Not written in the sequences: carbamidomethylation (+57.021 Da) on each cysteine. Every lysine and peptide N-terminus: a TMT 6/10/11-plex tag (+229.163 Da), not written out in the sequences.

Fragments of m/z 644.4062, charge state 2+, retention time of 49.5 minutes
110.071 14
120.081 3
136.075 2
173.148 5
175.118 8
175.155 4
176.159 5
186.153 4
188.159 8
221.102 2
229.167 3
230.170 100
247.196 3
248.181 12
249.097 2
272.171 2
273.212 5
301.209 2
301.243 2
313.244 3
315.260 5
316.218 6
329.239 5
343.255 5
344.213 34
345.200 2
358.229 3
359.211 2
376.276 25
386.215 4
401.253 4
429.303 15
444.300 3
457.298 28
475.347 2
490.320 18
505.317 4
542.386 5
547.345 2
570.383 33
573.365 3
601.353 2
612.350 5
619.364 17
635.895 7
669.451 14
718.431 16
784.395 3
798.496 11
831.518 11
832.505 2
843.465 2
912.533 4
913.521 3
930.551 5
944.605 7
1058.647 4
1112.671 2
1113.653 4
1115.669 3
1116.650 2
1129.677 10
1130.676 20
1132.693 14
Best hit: NLLVENK
Certainty: 0.65
Could also be: NILVENK, probability 0.30
Observed mass: 1286.798 Da
Peak annotations (first sequence): [(376.28, "y1"), (490.32, "y2"), (619.36, "y3"), (718.43, "y4"), (831.52, "y5"), (944.61, "y6"), (344.21, "b1"), (457.30, "b2"), (570.38, "b3"), (669.45, "b4"), (798.50, "b5"), (912.53, "b6"), (601.35, "y3-18"), (316.22, "a1"), (429.30, "a2"), (542.39, "a3"), (635.90, "prec-17^2+"), (230.17, "tag ion")]

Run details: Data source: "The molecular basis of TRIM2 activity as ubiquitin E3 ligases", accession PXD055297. The study's record names Homo sapiens and Mus musculus. Conditions of this sample: method: TMT isobaric labelling, high pH reversed-phase fractionation, nanoLC-MS/MS DDA; fraction: fraction 3. The peptides come from proteins digested with trypsin. Fragmentation: HCD.